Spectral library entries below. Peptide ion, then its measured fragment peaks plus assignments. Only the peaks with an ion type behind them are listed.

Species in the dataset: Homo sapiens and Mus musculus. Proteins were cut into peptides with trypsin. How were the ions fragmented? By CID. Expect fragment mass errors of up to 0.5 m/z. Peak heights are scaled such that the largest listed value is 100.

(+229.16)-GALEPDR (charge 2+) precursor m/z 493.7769
[158.09, 2.5] <y(1)-NH3>
[175.05, 30.8] <y(1)>
[272.06, 3.8] <y(2)-H2O>
[287.07, 2.2] <b(1)>
[358.25, 6.3] <b(2)>
[370.11, 9.8] <y(3)-NH3>
[387.07, 55.7] <y(3)>
[387.92, 9.1] <y(3) 13C>
[443.17, 1.9] <a(3)>
[471.19, 12.3] <b(3)>
[484.77, 9.9] <precursor-H2O^2+>
[572.24, 9.0] <a(4)>
[600.54, 100.0] <b(4)>
[812.67, 67.6] <b(6)>
Confidence: 0.95